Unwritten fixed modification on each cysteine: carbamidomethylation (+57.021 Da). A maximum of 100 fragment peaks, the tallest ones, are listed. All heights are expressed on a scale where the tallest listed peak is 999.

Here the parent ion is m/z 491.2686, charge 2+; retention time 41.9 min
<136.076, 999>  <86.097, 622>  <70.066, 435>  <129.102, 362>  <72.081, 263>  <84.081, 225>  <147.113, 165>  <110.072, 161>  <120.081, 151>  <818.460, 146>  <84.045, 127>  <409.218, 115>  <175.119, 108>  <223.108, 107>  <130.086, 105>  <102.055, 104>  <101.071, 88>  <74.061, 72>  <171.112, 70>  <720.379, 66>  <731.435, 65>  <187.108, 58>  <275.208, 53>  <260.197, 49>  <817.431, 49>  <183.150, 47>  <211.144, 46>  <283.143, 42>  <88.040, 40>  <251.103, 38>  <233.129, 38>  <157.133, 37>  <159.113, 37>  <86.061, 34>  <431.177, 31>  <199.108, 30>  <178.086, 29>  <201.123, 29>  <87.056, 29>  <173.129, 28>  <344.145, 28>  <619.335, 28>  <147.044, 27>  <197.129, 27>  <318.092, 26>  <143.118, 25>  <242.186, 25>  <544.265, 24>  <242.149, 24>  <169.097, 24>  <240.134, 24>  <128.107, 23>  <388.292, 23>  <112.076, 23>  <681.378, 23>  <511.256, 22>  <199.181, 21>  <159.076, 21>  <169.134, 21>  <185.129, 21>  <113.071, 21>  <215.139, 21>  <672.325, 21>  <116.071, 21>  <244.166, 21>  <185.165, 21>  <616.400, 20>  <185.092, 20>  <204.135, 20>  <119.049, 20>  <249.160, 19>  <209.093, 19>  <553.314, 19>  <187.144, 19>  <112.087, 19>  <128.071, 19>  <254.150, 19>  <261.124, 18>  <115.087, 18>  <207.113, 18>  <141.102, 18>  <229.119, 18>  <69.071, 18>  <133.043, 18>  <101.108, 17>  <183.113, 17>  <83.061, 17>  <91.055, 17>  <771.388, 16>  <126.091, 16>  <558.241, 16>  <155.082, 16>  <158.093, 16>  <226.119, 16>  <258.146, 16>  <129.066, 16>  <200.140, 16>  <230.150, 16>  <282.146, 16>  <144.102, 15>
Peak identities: 84.081 -> imm K-17, 86.097 -> imm L/I, 88.040 -> imm D, 101.108 -> imm K, 129.102 -> y1-18, 130.086 -> y1-17, 136.076 -> imm Y, 147.113 -> y1, 223.108 -> a2, 251.103 -> b2, 275.208 -> y2, 318.092 -> internal SDD, 344.145 -> internal DDL, 388.292 -> y3, 431.177 -> internal SDDL, 616.400 -> y5, 731.435 -> y6, 818.460 -> y7
Proposed sequence: YSDDLLKK, probability 99%
Modifications: none | Formula: C44H72N10O15 | Explained intensity: 47% | Cleavages seen: 6 of 7 | Protein match: Queuosine 5'-phosphate N-glycosylase/hydrolase (QNG1, Q5T6V5) | Location: 254-261 | Precursor neutral mass: 980.523 Da | Stretches of unproven order: D4-L5

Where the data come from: Source species: Homo sapiens. Digestion: trypsin. Spectra from Q Exactive Plus, fragmentation method HCD.